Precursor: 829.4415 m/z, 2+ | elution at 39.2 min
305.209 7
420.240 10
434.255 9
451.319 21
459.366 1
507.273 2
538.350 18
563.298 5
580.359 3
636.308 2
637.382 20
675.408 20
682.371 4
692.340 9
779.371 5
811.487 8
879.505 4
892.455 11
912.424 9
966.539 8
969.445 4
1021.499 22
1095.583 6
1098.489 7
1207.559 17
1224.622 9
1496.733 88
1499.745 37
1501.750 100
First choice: (tmtpro)-EEESIEGEK(tmtpro)
Confidence: very high, 99%
Chemical formula: C58[13C]14H118N12[15N]4O27; Share of listed intensity explained: 32%; Bonds covered: 8 of 8; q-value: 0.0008; Neutral mass: 1656.868 Da
Peak labels: 451.32 is y1, 580.36 is y2, 637.38 is y3, 879.51 is y5, 966.54 is y6, 1095.58 is y7, 1224.62 is y8, 434.26 is b1, 563.30 is b2, 692.34 is b3, 779.37 is b4, 892.46 is b5, 1021.50 is b6, 1207.56 is b8

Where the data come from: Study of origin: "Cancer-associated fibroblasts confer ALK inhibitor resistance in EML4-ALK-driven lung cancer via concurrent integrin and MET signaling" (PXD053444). The sample was obtained from Homo sapiens. The sample: run type: fraction series; extract: whole proteome (no phospho-enrichment); tmt channels: vehicle (DMSO) or ALK inhibitor (AL1), monoculture or coculture with fibroblasts, 4 replicates each; fraction: 19. Enzymatic digestion was performed using trypsin. Acquisition instrument: Q Exactive.